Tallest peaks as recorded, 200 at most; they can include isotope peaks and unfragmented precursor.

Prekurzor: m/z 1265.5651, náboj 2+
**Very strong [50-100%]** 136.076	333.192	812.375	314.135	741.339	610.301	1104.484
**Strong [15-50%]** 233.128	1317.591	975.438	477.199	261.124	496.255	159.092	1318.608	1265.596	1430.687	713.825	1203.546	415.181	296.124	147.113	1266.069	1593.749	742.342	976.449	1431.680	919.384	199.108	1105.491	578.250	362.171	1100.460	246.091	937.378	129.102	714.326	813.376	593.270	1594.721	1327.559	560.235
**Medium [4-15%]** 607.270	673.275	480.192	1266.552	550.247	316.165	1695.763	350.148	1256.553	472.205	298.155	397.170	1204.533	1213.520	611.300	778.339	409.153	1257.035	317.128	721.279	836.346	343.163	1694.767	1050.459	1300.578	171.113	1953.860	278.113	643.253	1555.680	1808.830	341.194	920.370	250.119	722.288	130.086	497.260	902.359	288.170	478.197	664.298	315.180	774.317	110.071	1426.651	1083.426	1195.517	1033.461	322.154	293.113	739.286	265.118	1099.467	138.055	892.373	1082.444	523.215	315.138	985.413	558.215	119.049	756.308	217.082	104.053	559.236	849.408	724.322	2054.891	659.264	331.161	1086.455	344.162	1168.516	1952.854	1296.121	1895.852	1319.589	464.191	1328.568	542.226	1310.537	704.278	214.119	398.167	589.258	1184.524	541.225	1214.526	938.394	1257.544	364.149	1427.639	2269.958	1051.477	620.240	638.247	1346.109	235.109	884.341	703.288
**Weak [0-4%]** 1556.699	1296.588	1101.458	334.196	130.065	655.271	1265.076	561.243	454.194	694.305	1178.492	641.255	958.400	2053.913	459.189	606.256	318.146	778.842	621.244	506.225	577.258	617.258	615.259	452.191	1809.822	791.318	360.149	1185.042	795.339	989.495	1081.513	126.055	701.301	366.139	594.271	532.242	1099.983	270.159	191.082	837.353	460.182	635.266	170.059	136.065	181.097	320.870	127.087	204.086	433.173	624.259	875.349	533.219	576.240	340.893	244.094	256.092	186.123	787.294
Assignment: YPTDTGSNAYLNVDYVM[+15.9949]NYWK [99%]
Organism: Homo sapiens; Residues whose order the peaks leave open: Y1-P2, Y10-M17
Labelled peaks: y1 (147.113) | y2 (333.192) | y3 (496.255) | y4 (610.301) | y12²⁺ (812.375) | y14 (1808.830) | y15 (1895.852) | b2 (261.124) | b3 (362.171) | b4 (477.199) | b5 (578.250) | b6 (635.266) | b8 (836.346) | y1-H2O (129.102) | y1-NH3 (130.086) | y2-H2O (315.180) | y2-NH3 (316.165) | y4-NH3 (593.270) | b3-H2O (344.162) | b4-H2O (459.189) | b5-H2O (560.235) | b6-H2O (617.258) | a2 (233.128) | a5 (550.247) | a6 (607.270) | p-H2O²⁺ (1256.553) | internal PTD-H2O (296.124) | internal PTD (314.135) | internal TGSN (360.149) | internal PTDT (415.181) | internal NYW (464.191) | internal PTDTG (472.205) | internal PTDTGS (559.236) | imm M (104.053) | imm Y (136.076) | imm W (159.092) | internal PTD+i (315.138) | y2+i (334.196) | y3+i (497.260) | b5-H2O+i (561.243) | y4-NH3+i (594.271) | y4+i (611.300) | b8+i (837.353) | y14+i (1809.822)

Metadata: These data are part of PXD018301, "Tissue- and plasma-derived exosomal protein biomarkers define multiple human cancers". Species listed for the study: Homo sapiens and Mus musculus. Sample conditions: material: exosomes from cell culture supernatant; extract: sequential ultracentrifugation, tryptic digest. The protease used was trypsin. The data were collected using HCD fragmentation.